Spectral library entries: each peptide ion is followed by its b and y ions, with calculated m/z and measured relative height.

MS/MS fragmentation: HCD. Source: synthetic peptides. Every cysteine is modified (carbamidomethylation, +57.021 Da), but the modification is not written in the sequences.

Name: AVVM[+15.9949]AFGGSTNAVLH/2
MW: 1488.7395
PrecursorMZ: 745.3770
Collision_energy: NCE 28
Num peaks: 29
156.077 29 y1
171.113 34 b2
269.161 30 y2
270.181 36 b3
368.229 12 y3
417.217 33 b4
439.266 7 y4
488.254 33 b5
501.754 3 y10^2
537.272 2 y11^2
553.309 7 y5
610.790 24 y12^2
635.322 12 b6
654.357 8 y6
660.324 31 y13^2
692.344 5 b7
741.389 10 y7
749.365 3 b8
798.410 25 y8
836.397 1 b9
855.432 100 y9
1002.500 69 y10
1051.488 2 b11
1073.537 62 y11
1122.525 3 b12
1220.573 20 y12
1221.593 9 b13
1319.641 5 y13
1334.677 1 b14

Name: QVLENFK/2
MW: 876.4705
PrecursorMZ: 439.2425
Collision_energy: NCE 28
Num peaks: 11
147.113 15 y1
228.134 8 b2
294.181 18 y2
325.679 35 y5^2
341.218 1 b3
375.213 2 y6^2
408.224 38 y3
537.267 62 y4
650.351 100 y5
731.372 3 b6
749.419 7 y6

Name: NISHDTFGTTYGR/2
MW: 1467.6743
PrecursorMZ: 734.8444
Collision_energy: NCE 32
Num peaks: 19
175.119 11 y1
228.134 36 b2
232.140 10 y2
315.166 9 b3
395.204 3 y3
452.225 7 b4
496.251 7 y4
567.252 13 b5
577.765 64 y10^2
597.299 8 y5
621.281 74 y11^2
654.321 38 y6
668.300 8 b6
677.823 4 y12^2
801.389 31 y7
902.437 69 y8
1017.464 100 y9
1154.522 38 y10
1241.555 69 y11

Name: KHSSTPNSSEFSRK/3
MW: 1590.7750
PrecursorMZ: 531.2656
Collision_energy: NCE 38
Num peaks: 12
147.113 100 y1
266.161 16 b2
269.161 15 y4^2
526.262 20 y9^2
537.314 69 y4
541.273 24 b5
666.357 49 y5
752.369 27 b7
753.389 37 y6
840.421 39 y7
954.464 21 y8
1051.517 16 y9

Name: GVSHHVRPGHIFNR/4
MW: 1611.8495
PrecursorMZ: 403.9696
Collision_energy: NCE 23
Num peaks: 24
157.097 6 b2
175.119 1 y1
244.129 1 b3
275.161 6 y4^2
289.162 3 y2
332.854 1 y8^3
355.521 5 b10^3
365.877 2 y9^3
387.212 1 b7^2
393.216 2 b11^3
411.564 8 y10^3
420.727 1 y7^2
436.230 18 y3
442.239 1 b12^3
457.250 11 y11^3
480.253 5 b13^3
486.260 100 y12^3
498.778 3 y8^2
519.283 4 y13^3
532.779 25 b10^2
548.312 5 y9^2
549.314 5 y4
589.320 1 b11^2
616.842 21 y10^2

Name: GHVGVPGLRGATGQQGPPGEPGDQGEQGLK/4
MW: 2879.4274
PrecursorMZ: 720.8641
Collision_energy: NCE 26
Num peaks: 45
147.113 3 y1
195.088 13 b2
294.156 11 b3
317.218 2 y3
351.178 6 b4
387.216 1 b13^3
429.902 3 b14^3
437.256 1 b9^2
437.717 1 y8^2
445.277 3 y4
450.246 33 b5
472.588 6 b15^3
491.595 28 b16^3
501.286 4 b11^2
514.754 88 y10^2
523.946 7 b17^3
551.809 5 b12^2
556.297 2 b18^3
575.304 4 b19^3
580.320 3 b13^2
618.319 3 b20^3
631.341 9 y6
644.349 18 b14^2
656.312 3 y13^2
704.839 41 y14^2
708.379 29 b15^2
722.017 3 y22^3
733.350 9 y15^2
736.889 100 b16^2
759.400 7 y7
785.416 8 b17^2
797.379 1 y16^2
862.453 6 b19^2
874.420 5 b28^3
874.427 5 y8
926.974 27 b20^2
931.448 7 y9
1028.501 66 y10
1157.543 2 y11
1214.565 2 y12
1287.692 1 b14
1311.618 11 y13
1408.670 2 y14
1465.692 1 y15
1472.772 2 b16

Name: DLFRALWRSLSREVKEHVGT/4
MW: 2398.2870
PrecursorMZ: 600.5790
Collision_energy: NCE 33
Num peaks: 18
120.066 23 y1
177.087 10 y2
229.118 11 b2
276.155 7 y3
413.214 2 y4
501.284 7 b12^3
529.798 4 b8^2
532.288 17 b4
544.299 5 b13^3
577.321 3 b14^3
620.020 5 b15^3
623.343 3 y16^3
663.034 9 b16^3
671.360 3 y12^2
708.720 100 b17^3
716.409 4 b6
741.743 27 b18^3
760.750 8 b19^3

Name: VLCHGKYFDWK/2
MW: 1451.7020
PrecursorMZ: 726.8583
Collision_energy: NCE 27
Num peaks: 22
147.113 13 y1
213.160 8 b2
333.192 100 y2
373.190 12 b3
448.219 7 y3
510.249 9 b4
540.767 16 y8^2
567.271 4 b5
595.287 8 y4
620.782 53 y9^2
653.805 20 b10^2
677.324 28 y10^2
695.366 12 b6
758.351 11 y5
858.429 5 b7
886.446 5 y6
943.467 28 y7
1005.497 7 b8
1080.526 22 y8
1120.524 77 b9
1240.557 15 y9
1306.604 10 b10